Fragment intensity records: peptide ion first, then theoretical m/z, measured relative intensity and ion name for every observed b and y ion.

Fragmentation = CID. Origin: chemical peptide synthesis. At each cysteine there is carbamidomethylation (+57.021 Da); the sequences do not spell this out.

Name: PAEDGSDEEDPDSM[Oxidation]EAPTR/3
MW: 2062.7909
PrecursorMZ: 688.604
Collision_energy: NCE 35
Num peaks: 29
276.167 2 y2
298.140 5 b3
360.671 3 y6++
373.219 81 y3
404.187 11 y7++
413.167 5 b4
444.257 38 y4
461.700 1 y8++
470.188 4 b5
510.227 100 y9++
557.220 11 b6
567.740 25 y10++
573.299 27 y5
632.262 8 y11++
672.247 18 b7
696.783 1 y12++
720.334 8 y6
754.296 4 y13++
801.290 31 b8
807.367 8 y7
826.323 3 y15++
883.836 1 y16++
922.393 5 y8
930.332 43 b9
1019.446 12 y9
1045.359 84 b10
1134.473 4 y10
1257.439 8 b12
1344.471 3 b13

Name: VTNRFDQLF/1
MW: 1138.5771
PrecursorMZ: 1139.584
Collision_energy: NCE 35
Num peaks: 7
471.267 6 b4
618.336 2 b5
733.363 100 b6
825.425 2 y6
861.421 12 b7
939.468 3 y7
974.505 14 b8

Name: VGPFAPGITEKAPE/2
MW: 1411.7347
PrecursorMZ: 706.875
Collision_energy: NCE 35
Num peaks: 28
245.113 20 y2
316.150 5 y3
401.218 3 b4
444.245 19 y4
471.251 1 y9++
472.255 27 b5
506.769 2 y10++
549.303 1 b11++
569.308 4 b6
573.288 6 y5
580.303 1 y11++
584.822 4 b12++
626.330 6 b7
628.830 34 y12++
633.348 8 b13++
657.340 9 y13++
674.336 27 y6
739.414 11 b8
787.420 2 y7
840.461 4 b9
844.441 4 y8
941.494 100 y9
969.504 3 b10
1012.531 13 y10
1097.599 6 b11
1159.599 1 y11
1168.636 44 b12
1265.689 2 b13

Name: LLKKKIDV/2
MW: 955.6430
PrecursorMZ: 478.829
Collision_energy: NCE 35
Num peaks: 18
227.175 10 b2
233.113 8 y2
242.186 3 b4++
306.234 1 b5++
346.197 3 y3
355.270 2 b3
362.776 7 b6++
365.745 52 y6++
420.289 100 b7++
422.287 46 y7++
474.292 2 y4
483.365 1 b4
602.387 31 y5
611.460 6 b5
724.544 11 b6
730.482 59 y6
839.571 2 b7
843.566 3 y7

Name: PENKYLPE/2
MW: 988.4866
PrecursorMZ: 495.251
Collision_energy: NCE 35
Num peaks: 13
227.103 12 b2
235.124 2 b4++
245.113 99 y2
341.146 3 b3
358.197 8 y3
421.724 15 b7++
469.241 14 b4
521.261 1 y4
632.304 7 b5
649.356 3 y5
745.388 100 b6
763.398 26 y6
892.441 5 y7

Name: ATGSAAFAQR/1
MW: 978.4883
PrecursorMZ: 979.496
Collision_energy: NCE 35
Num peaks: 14
303.178 9 y2
317.146 4 b4
374.215 20 y3
388.183 25 b5
459.220 25 b6
521.283 42 y4
592.320 64 y5
606.288 56 b7
663.357 55 y6
677.325 53 b8
750.389 51 y7
805.384 40 b9
807.411 100 y8
908.458 22 y9

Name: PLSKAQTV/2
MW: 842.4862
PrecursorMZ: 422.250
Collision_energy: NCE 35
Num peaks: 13
211.144 26 b2
219.134 9 y2
298.176 3 b3
313.187 1 b6++
347.193 2 y3
363.711 13 b7++
426.271 2 b4
497.308 2 b5
546.325 4 y5
625.367 11 b6
633.357 100 y6
726.414 5 b7
746.441 18 y7

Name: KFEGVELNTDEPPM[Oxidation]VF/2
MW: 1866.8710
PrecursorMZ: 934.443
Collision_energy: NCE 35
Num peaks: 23
405.213 2 b3
509.243 9 y4
509.764 2 b9++
561.303 13 b5
606.296 100 y5
680.325 1 b12++
690.346 11 b6
728.851 2 b13++
735.338 6 y6
802.369 25 b14++
803.430 27 b7
850.365 4 y7
851.903 68 b15++
917.473 30 b8
951.413 4 y8
1018.520 5 b9
1065.456 13 y9
1133.547 17 b10
1178.540 8 y10
1262.590 94 b11
1307.582 9 y11
1359.643 5 b12
1463.672 3 y13

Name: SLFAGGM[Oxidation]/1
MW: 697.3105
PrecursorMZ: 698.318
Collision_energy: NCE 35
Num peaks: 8
223.075 5 y2
280.096 21 y3
348.192 12 b3
351.133 51 y4
419.229 16 b4
476.250 18 b5
498.202 100 y5
533.272 33 b6

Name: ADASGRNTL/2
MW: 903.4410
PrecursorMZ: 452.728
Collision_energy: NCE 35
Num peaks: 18
132.102 4 y1
187.071 21 b2
233.150 7 y2
258.108 32 b3
324.177 4 y6++
345.140 14 b4
347.193 4 y3
359.696 32 y7++
387.180 64 b8++
402.162 7 b5
417.209 32 y8++
503.294 7 y4
558.263 7 b6
560.315 64 y5
647.347 100 y6
672.306 7 b7
718.384 21 y7
773.354 18 b8

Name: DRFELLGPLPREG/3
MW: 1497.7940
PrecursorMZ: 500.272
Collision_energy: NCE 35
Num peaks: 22
205.082 2 y2
229.622 4 y4++
286.164 2 y5++
334.690 100 y6++
363.201 69 y7++
387.711 25 b6++
416.222 78 b7++
419.743 14 y8++
458.236 61 y4
464.748 20 b8++
476.285 4 y9++
521.290 46 b9++
548.246 3 b4
571.320 5 y5
647.867 62 b11++
661.330 17 b5
668.373 47 y6
712.388 29 b12++
725.394 27 y7
774.414 43 b6
831.436 36 b7
1041.573 2 b9

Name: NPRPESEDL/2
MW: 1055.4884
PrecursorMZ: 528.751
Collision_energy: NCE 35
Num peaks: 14
212.103 3 b2
247.129 18 y2
368.204 27 b3
376.171 1 y3
405.691 2 b7++
463.203 100 y4
465.257 4 b4
471.730 18 y8++
594.299 11 b5
681.331 7 b6
689.299 27 y6
810.374 32 b7
845.400 4 y7
925.401 22 b8

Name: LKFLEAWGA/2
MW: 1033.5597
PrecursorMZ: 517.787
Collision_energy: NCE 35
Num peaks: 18
147.076 2 y2
242.186 15 b2
316.194 8 b5++
333.156 26 y3
351.713 9 b6++
389.255 6 b3
404.193 40 y4
444.753 17 b7++
461.245 7 y8++
473.263 100 b8++
502.339 93 b4
533.235 51 y5
631.381 48 b5
646.320 6 y6
702.419 12 b6
793.388 39 y7
888.498 66 b7
945.519 9 b8